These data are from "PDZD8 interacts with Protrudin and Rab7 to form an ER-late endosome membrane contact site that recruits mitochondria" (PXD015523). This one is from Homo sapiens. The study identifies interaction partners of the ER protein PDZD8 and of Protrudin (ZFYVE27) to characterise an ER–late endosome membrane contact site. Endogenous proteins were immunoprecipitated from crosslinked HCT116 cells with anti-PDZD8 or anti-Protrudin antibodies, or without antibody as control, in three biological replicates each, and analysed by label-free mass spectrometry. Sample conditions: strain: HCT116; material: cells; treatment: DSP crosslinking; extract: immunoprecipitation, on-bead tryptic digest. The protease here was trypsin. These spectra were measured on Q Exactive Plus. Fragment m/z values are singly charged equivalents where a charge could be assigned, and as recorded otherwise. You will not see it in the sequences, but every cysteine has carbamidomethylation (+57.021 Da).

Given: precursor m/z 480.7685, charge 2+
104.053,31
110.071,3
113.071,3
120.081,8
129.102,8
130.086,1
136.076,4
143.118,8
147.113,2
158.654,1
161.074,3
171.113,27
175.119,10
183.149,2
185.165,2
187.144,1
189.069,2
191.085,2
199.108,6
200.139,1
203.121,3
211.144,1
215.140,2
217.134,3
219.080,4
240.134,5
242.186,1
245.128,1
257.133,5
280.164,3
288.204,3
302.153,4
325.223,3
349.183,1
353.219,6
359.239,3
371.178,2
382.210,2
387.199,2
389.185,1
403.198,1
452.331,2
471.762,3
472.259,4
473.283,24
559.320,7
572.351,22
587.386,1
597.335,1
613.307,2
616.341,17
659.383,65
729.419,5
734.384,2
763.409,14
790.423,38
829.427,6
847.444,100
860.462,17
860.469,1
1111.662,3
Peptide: IGMSVNAIR
Match confidence: near certain
Theoretical neutral mass: 959.5222 Da | Mass error: +0.2 ppm | Backbone bonds with an ion: 8 of 8 | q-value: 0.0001 | Source protein: Transcription elongation factor A protein 1 (TCEA1, P23193) | Residues whose order the peaks leave open: none
Ions assigned:
104.053 immonium M
143.118 a2
161.074 int(GM-CO)
171.113 b2
175.119 y1
189.069 int(GM)
191.085 int(MS-CO)
219.080 int(MS)
288.204 y2
302.153 b3
359.239 y3
371.178 b4-H2O
387.199 y7-NH3²⁺
389.185 b4
471.762 prec-H2O²⁺
472.259 prec-NH3²⁺
473.283 y4
572.351 y5
659.383 y6
790.423 y7
829.427 y8-H2O
847.444 y8